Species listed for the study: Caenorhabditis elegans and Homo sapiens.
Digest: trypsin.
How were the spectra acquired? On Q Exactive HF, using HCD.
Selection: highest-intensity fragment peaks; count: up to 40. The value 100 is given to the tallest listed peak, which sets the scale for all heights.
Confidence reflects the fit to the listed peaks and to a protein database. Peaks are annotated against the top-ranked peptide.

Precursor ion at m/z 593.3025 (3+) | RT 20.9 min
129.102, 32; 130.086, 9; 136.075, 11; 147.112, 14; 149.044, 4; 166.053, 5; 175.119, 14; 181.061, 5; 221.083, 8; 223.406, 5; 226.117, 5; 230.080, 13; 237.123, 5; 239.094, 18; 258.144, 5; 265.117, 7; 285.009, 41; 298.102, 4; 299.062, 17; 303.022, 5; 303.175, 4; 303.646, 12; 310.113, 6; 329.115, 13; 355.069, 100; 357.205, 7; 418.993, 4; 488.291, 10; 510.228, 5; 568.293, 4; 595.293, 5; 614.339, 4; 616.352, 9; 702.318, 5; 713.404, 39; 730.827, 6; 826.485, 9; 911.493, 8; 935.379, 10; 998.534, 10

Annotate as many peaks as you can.
  175.119 y1
  298.102 b3-NH3
  303.175 y2
  310.113 internal-HGD
  357.205 y5++
  488.291 y3
  568.293 y9++
  616.352 y4
  713.404 y5
  826.485 y6
  935.379 b9-NH3
  998.534 y8

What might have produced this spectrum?
QDAQSLHGDIPQK[Carbamidomethyl]QR, 90%

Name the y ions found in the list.
y1, y2, y3, y4, y5, y6, y8 and y9.